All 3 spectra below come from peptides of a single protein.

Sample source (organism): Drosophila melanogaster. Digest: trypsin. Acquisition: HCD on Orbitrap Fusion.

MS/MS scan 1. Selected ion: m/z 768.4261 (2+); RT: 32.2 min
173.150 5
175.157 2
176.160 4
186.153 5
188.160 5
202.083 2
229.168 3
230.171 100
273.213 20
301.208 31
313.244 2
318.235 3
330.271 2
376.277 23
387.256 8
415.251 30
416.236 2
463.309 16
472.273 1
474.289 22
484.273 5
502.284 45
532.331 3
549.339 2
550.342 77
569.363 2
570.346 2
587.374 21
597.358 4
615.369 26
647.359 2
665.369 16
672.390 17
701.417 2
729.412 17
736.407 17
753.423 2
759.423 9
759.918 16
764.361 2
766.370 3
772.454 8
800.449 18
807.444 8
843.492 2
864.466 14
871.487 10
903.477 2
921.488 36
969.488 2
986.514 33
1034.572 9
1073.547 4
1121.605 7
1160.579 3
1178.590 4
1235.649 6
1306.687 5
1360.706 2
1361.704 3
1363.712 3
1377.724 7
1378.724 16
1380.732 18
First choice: [TMT6plex]-ANSLGGAADSSK[TMT6plex] - 99%
Ion assignments: 202.083 [internal NS], 230.171 [tag ion], 273.213 [a1], 301.208 [b1], 376.277 [y1], 387.256 [a2], 415.251 [b2], 463.309 [y2], 474.289 [a3], 484.273 [b3-H2O], 502.284 [b3], 532.331 [y3-H2O], 550.342 [y3], 587.374 [a4], 597.358 [b4-H2O], 615.369 [b4], 647.359 [y4-H2O], 665.369 [y4], 672.390 [b5], 701.417 [a6], 729.412 [b6], 736.407 [y5], 759.423 [prec-H2O++], 759.918 [prec-NH3++], 772.454 [a7], 800.449 [b7], 807.444 [y6], 843.492 [a8], 864.466 [y7], 871.487 [b8], 903.477 [y8-H2O], 921.488 [y8], 969.488 [b9-NH3], 986.514 [b9], 1034.572 [y9], 1073.547 [b10], 1121.605 [y10], 1160.579 [b11], 1235.649 [y11]

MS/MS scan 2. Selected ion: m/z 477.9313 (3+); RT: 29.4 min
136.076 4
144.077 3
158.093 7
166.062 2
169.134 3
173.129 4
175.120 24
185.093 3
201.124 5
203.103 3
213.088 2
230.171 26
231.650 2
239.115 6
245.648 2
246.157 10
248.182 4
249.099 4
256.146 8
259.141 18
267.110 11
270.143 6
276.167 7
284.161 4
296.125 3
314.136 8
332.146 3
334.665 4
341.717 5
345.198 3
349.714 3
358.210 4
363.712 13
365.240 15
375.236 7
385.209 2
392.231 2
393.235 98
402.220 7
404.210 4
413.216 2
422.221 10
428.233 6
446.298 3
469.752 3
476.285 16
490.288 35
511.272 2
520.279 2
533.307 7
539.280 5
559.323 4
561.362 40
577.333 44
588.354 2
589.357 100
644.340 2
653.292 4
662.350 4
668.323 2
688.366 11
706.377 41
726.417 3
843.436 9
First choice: [TMT6plex]-YPVHETTVTR - 99%
Ion assignments: 136.076 [immonium Y], 158.093 [y1-NH3], 173.129 [internal TV-CO], 175.120 [y1], 185.093 [internal TT-H2O], 201.124 [internal TV], 203.103 [internal TT], 230.171 [tag ion], 239.115 [internal HE-CO], 249.099 [internal HE-H2O], 259.141 [y2-NH3], 267.110 [internal HE], 276.167 [y2], 314.136 [internal ETT-H2O], 332.146 [internal ETT], 358.210 [y3-NH3], 363.712 [b4++], 365.240 [a1], 375.236 [y3], 393.235 [b1], 413.216 [y7-H2O++], 422.221 [y7++], 428.233 [b5++], 469.752 [b6-H2O++], 476.285 [y4], 490.288 [b2], 511.272 [y9-H2O++], 520.279 [y9++], 559.323 [y5-H2O], 561.362 [a3], 577.333 [y5], 589.357 [b3], 688.366 [y6-H2O], 706.377 [y6], 726.417 [b4], 843.436 [y7]

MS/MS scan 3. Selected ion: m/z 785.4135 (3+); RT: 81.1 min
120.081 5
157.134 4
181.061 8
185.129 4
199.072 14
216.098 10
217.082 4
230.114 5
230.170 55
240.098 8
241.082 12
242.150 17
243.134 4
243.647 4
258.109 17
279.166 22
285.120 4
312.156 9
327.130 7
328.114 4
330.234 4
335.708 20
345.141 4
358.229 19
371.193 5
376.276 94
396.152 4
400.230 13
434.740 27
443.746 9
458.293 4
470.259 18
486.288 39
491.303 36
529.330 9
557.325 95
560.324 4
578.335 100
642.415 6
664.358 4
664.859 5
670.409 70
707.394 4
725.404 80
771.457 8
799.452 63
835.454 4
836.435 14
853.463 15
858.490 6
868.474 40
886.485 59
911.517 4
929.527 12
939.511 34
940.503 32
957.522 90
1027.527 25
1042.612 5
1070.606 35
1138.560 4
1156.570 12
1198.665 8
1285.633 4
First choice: [TMT6plex]-QQALESALQESSQFSDK[TMT6plex] - 99%
Ion assignments: 120.081 [immonium F], 157.134 [internal AL-CO], 185.129 [internal AL], 199.072 [internal ES-H2O], 216.098 [internal SQ], 217.082 [internal ES], 230.114 [internal QE-CO], 230.170 [tag ion], 240.098 [internal QE-H2O], 242.150 [internal LQ], 243.134 [internal LE], 258.109 [internal QE], 327.130 [internal QES-H2O], 330.234 [a1], 345.141 [internal QES], 358.229 [b1], 371.193 [internal LQE], 376.276 [y1], 458.293 [a2], 486.288 [b2], 491.303 [y2], 529.330 [a3], 557.325 [b3], 560.324 [y3-H2O], 578.335 [y3], 642.415 [a4], 670.409 [b4], 707.394 [y4-H2O], 725.404 [y4], 771.457 [a5], 799.452 [b5], 835.454 [y5-H2O], 836.435 [y5-NH3], 853.463 [y5], 858.490 [a6], 868.474 [b6-H2O], 886.485 [b6], 929.527 [a7], 939.511 [b7-H2O], 940.503 [y6], 957.522 [b7], 1027.527 [y7], 1042.612 [a8], 1070.606 [b8], 1138.560 [y8-H2O], 1156.570 [y8], 1198.665 [b9]

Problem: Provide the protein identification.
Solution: Short stop, isoform H (shot, A1Z9J3).